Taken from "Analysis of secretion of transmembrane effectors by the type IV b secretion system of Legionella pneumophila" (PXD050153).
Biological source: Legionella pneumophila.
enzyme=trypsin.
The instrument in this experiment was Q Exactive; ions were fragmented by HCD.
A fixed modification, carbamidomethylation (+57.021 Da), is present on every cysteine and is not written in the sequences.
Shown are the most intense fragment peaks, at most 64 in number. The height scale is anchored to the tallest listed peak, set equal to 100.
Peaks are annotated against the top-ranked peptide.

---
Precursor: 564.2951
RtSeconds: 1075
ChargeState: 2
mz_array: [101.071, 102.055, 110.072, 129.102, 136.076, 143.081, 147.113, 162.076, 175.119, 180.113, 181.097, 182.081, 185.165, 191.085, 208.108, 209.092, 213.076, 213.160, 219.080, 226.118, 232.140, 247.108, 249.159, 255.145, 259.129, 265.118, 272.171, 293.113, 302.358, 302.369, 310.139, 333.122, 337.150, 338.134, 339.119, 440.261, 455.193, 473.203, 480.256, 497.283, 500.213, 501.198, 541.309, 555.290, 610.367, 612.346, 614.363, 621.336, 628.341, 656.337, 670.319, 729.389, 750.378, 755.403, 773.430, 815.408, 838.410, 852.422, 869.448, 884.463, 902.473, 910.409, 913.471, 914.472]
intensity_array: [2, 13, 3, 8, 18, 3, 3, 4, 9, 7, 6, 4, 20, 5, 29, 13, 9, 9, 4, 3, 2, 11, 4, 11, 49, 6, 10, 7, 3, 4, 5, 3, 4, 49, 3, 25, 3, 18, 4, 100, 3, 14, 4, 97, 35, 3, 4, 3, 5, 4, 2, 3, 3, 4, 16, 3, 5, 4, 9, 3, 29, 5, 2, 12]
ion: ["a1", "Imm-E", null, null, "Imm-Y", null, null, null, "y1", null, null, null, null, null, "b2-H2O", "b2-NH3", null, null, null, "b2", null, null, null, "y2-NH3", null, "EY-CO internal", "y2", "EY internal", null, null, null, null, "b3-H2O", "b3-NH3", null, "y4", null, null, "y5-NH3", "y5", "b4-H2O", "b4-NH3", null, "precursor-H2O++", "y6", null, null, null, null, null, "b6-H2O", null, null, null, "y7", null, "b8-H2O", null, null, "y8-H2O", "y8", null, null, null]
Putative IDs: {"QPEYLGPAPR": "99%"}
Mods: none
Calculated mass: 1126.5771 Da
Precursor error: -1.3 ppm
Explained intensity: 67%
Bonds covered: 7 of 9
Neutral mass: 1126.576 Da
Order not shown by the fragments: Q1-P2, P7-A8